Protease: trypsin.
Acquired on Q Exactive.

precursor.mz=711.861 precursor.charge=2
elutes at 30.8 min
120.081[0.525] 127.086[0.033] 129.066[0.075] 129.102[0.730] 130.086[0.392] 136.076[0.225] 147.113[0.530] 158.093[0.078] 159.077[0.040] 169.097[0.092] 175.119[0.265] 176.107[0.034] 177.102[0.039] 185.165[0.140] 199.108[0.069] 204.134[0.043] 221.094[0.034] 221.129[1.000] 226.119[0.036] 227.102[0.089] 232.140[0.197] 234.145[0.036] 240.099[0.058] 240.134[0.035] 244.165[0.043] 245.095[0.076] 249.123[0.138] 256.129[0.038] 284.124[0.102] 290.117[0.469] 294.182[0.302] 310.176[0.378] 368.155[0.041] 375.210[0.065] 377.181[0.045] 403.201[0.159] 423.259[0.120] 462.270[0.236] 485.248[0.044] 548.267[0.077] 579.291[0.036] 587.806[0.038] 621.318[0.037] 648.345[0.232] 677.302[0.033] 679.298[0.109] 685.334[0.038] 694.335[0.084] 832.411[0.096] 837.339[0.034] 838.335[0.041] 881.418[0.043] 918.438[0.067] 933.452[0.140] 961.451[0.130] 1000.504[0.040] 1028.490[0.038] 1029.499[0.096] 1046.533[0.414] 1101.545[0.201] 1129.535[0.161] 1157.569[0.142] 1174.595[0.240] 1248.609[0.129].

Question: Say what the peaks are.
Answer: y1 +K 147.113; y2 +F 294.182; y4 +PA 462.270; y9 1046.533; y10 +Q 1174.595; y10(2+) 587.806; b2 +TF 249.123; b3 +Q 377.181; b7 832.411; b8 +E 961.451; b10 +PA 1129.535; y1-H2O 129.102; y1-NH3 130.086; y9-NH3 1029.499; y10-NH3 1157.569; y10-NH3(2+) 579.291; a2 221.129; a8 933.452; a10 1101.545; int PA 169.097; int EP-CO 199.108; int EP 227.102; immonium F 120.081

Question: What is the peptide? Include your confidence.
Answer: {"TFQGQNREPAFK": 0.99}

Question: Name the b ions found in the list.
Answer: b2, b3, b7, b8 and b10.

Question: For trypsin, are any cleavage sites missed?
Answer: 1, located after R7.

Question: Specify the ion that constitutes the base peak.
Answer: Identity of m/z 221.129: a2 - the first 2 residues (TF), charge 1+, minus CO.

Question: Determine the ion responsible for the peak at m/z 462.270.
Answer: The ion y4 gives the peak at m/z 462.270; it corresponds to the last 4 residues (PAFK), charge 1+.